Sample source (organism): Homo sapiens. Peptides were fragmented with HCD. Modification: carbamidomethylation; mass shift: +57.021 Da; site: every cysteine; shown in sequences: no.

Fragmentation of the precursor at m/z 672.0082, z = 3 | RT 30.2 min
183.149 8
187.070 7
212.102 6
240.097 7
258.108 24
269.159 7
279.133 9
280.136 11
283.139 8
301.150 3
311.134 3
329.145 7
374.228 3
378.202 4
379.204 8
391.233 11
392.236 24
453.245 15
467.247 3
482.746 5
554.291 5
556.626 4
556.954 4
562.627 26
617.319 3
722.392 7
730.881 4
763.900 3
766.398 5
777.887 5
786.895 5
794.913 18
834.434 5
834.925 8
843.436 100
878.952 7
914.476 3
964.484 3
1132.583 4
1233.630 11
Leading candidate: EGAAPGAARPTAPNAQTPSHL (firm)
Monoisotopic mass: 2013.0028 Da | Mass error: -0.0 ppm | Intensity explained: 66% | Cleavages seen: 11 of 20 | Protein match: SHC-transforming protein 1 (SHC1, P29353) | Protein's organism: Homo sapiens | Precursor neutral mass: 2013.003 Da | Order taken from the database: E1-G2, A8-R9, P10-A12, P13-Q16, P18-S19, H20-L21
What each peak is:
183.149 8 none
187.070 7 b2
212.102 6 int(PN)
240.097 7 b3-H2O
258.108 24 b3
269.159 7 y2
279.133 9 none
280.136 11 none
283.139 8 int(APN)
301.150 3 a4
311.134 3 b4-H2O
329.145 7 b4
374.228 3 none
378.202 4 none
379.204 8 none
391.233 11 none
392.236 24 none
453.245 15 y4
467.247 3 none
482.746 5 y9 2+
554.291 5 y5
556.626 4 none
556.954 4 none
562.627 26 none
617.319 3 y12 2+
722.392 7 none
730.881 4 y14 2+
763.900 3 none
766.398 5 y15 2+
777.887 5 none
786.895 5 none
794.913 18 y16 2+
834.434 5 y17-H2O 2+
834.925 8 y17-NH3 2+
843.436 100 y17 2+
878.952 7 y18 2+
914.476 3 y19 2+
964.484 3 y9
1132.583 4 none
1233.630 11 y12